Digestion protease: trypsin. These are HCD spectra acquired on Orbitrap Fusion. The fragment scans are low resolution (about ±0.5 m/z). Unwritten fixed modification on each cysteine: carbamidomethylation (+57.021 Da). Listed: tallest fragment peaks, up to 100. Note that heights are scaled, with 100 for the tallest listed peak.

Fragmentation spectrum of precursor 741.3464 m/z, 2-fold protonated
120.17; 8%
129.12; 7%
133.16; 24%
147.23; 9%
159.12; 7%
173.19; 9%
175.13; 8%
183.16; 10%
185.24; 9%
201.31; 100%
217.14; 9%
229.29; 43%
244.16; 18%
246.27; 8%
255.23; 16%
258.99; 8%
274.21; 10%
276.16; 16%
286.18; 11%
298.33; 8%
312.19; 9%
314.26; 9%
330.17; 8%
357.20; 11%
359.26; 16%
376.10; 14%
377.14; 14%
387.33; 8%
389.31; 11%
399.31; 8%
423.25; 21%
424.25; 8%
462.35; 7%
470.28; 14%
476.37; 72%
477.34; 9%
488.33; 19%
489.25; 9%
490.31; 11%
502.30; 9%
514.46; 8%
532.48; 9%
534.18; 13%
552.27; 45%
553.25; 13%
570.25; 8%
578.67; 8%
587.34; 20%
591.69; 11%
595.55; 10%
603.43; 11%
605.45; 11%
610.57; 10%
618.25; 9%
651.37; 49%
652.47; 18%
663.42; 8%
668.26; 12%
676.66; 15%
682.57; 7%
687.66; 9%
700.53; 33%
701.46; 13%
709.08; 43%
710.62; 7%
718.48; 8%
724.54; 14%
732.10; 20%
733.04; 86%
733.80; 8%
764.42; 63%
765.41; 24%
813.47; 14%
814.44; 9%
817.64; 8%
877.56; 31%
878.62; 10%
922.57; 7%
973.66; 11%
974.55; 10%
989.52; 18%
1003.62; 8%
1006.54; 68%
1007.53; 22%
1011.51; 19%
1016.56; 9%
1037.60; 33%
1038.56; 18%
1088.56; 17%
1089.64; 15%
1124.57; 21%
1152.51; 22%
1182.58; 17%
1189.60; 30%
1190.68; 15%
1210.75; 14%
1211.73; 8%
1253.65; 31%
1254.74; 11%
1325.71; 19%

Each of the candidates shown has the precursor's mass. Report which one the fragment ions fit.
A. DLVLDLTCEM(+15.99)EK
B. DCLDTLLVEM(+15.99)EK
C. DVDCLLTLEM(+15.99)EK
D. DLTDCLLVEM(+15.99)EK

D, peptide DLTDCLLVEM(+15.99)EK.

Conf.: confident, 99%
Fragment matches: 129.12 -> y1-H2O, 147.23 -> y1, 201.31 -> a2, 229.29 -> b2, 276.16 -> y2, 312.19 -> b3-H2O, 330.17 -> b3, 423.25 -> y3, 424.25 -> y3 iso1, 552.27 -> y4, 553.25 -> y4 iso1, 587.34 -> b5-H2O, 651.37 -> y5, 652.47 -> y5 iso1, 718.48 -> b6, 764.42 -> y6, 765.41 -> y6 iso1, 813.47 -> b7-H2O, 814.44 -> b7-H2O iso1, 877.56 -> y7, 878.62 -> y7 iso1, 1037.60 -> y8, 1038.56 -> y8 iso1, 1152.51 -> y9, 1253.65 -> y10, 1254.74 -> y10 iso1